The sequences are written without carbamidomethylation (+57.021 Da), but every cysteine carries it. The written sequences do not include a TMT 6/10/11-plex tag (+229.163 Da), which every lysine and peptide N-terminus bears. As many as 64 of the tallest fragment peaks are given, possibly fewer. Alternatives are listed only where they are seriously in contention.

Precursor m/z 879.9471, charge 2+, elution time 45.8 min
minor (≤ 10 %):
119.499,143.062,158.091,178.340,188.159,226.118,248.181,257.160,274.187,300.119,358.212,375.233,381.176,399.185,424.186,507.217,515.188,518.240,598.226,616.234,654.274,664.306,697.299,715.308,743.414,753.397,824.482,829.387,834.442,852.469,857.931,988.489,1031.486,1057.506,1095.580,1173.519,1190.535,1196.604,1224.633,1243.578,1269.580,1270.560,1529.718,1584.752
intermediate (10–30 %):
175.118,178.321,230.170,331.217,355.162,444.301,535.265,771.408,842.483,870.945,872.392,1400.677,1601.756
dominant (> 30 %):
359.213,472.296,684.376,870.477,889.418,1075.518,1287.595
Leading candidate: ELPDSVPQECTVR
Match probability: 99%
Lower-ranked matches: none found
Molecular formula: C71[13C]4H124N19[15N]O26S | Monoisotopic mass: 1757.8821 Da | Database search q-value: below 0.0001 | Precursor neutral mass: 1757.880 Da | Residues whose order the peaks leave open: P7-Q8
Peak annotations:
b1	359.213
y11	1287.595
y9	1075.518
b2	472.296
y7	889.418
b6	870.477
b4	684.376
b5	771.408
a1	331.217
whole tag	230.170
y12	1400.677
a2	444.301
a6	842.483
y1	175.118
y4	535.265
y7-NH3	872.392
int PQE	355.162
parent-H2O 2+	870.945
y8	988.489
y10	1190.535
int PQ	226.118
b6-H2O	852.469
int PQEC	515.188
b5-H2O	753.397
int PQECTV	715.308
int PDS	300.119
y3-NH3	358.212
y2	274.187
a5	743.414
int PDSV	399.185
y11-H2O	1269.580
int PQECT	616.234
b9	1224.633
b8	1095.580
y9-H2O	1057.506
y10-NH3	1173.519
y2-NH3	257.160
y3	375.233
y11-NH3	1270.560
y1-NH3	158.091
y5	664.306
y4-NH3	518.240

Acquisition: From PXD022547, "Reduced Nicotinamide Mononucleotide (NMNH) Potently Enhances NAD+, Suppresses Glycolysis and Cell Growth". The sample material stems from Homo sapiens. The sample: material: cultured cells. The proteins underwent trypsin digestion. Spectra were recorded on Orbitrap Fusion Lumos using HCD fragmentation.